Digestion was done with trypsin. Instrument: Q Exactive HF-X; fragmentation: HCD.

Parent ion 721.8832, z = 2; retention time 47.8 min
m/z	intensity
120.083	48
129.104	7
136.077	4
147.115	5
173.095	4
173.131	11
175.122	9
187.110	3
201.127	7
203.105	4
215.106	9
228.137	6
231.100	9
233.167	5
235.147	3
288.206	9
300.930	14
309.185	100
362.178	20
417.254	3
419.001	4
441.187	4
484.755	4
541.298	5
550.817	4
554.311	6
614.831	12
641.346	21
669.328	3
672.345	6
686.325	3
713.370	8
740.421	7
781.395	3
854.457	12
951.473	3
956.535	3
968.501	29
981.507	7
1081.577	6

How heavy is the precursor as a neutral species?
1441.752 Da, calculated as (m/z − 1.00728) × 2.

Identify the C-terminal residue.
R = arginine.

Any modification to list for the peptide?
No, none.

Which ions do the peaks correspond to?
120.083 is F immonium; 968.501 is y(8); 641.346 is y(5); 362.178 is b(3); 854.457 is y(7); 614.831 is y(10)²⁺; 288.206 is y(2); 175.122 is y(1); 215.106 is b(2); 713.370 is precursor-NH3²⁺; 740.421 is y(6); 1081.577 is y(9); 672.345 is y(11)²⁺; 228.137 is IN internal; 554.311 is y(4); 541.298 is y(9)²⁺; 484.755 is y(8)²⁺; 951.473 is y(8)-NH3; 187.110 is a(2); 686.325 is b(6)-NH3; 417.254 is y(3)

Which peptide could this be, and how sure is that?
1. VDFINNVSHELR | very high

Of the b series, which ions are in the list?
b2 and b3.

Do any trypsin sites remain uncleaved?
None were missed.

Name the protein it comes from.
histidine kinase (MX635_04105, A0AAW8R7B9, Carnobacterium divergens), residues 367 to 378 (shared; other genes: 2).